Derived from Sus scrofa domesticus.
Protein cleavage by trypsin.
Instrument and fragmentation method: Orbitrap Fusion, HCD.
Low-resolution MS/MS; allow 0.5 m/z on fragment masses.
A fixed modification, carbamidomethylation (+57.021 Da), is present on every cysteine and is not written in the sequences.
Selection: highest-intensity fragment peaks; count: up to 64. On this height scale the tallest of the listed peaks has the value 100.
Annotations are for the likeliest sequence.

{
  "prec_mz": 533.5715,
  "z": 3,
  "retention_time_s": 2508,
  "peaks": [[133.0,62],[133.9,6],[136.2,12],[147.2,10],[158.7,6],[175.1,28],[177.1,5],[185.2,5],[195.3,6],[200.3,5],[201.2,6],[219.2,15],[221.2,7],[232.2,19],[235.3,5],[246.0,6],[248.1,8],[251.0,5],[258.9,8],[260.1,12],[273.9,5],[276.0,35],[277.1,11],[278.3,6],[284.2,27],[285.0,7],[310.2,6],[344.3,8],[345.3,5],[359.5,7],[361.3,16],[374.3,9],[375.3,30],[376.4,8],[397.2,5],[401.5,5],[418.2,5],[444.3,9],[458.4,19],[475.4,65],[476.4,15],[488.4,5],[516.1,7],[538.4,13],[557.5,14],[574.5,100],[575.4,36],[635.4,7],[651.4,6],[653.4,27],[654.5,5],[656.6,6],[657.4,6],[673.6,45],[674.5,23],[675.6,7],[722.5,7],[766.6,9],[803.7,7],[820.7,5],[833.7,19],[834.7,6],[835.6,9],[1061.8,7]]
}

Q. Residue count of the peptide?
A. Peptide length = 13 residues.

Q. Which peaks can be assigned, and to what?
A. 175.1: y1 +R, 361.3: y3 +GE, 475.4: y4 +N, 574.5: y5 +V, 673.6: y6 +V, 276.0: b2 +DC, 375.3: b3 +V, 538.4: b4 +Y, 653.4: b5 +D, 766.6: b6 +L, 344.3: y3-17, 458.4: y4-17, 635.4: b5-18, 136.2: imm(Y), 376.4: b3 iso1, 476.4: y4 iso1, 575.4: y5 iso1, 654.5: b5 iso1, 674.5: y6 iso1

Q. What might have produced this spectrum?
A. DCVYDLCVVNGER
Confidence in the match: near certain

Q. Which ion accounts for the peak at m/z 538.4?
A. m/z 538.4 is due to b4, that is, the first 4 residues (DCVY), charge 1+.

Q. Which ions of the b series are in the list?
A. b2, b3, b4, b5 and b6.

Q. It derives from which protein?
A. Fc gamma binding protein (FCGBP, A0A8D1ZJ65), residues 256 to 268.

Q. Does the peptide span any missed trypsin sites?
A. No missed sites.